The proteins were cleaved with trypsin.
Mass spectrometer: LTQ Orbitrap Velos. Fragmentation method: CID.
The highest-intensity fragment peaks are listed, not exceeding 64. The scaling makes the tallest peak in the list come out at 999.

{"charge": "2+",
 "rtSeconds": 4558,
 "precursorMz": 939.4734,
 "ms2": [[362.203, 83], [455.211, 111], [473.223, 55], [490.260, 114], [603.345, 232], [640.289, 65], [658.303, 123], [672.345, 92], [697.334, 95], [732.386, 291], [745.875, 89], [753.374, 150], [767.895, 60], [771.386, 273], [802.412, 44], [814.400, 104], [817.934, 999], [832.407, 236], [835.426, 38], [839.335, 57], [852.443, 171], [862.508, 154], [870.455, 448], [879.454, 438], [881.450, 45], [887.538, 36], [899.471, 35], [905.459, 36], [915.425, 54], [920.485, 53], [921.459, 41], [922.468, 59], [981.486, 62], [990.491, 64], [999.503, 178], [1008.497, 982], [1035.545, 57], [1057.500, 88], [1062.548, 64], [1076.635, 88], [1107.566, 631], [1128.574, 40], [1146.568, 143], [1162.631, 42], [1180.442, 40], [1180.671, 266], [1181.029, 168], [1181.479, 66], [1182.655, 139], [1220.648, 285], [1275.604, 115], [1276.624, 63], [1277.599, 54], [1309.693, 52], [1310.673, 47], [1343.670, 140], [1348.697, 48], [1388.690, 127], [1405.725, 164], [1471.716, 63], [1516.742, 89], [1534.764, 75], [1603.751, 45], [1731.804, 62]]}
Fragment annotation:
362.203,y4
490.260,y5
603.345,y6
732.386,y7
879.454,y8
1008.497,y9
1107.566,y10
1220.648,y11
1348.697,y12
1405.725,y13
1534.764,y14
767.895,y14++
832.407,y15++
473.223,b4
658.303,b6
771.386,b7
870.455,b8
999.503,b9
1146.568,b10
1275.604,b11
1388.690,b12
1516.742,b13
990.491,y9-H2O
455.211,b4-H2O
640.289,b6-H2O
753.374,b7-H2O
852.443,b8-H2O
981.486,b9-H2O
Hits:
1) TLEEGQLVEFEIQSGAK	0.99
Mods: none | Chemical formula: C82H132N20O30 | Error: -5.1 ppm | Matched intensity: 62% | Bond coverage: 12 of 16 | Neutral mass: 1876.932 Da | Residues whose order the peaks leave open: T1-L2, S14-K17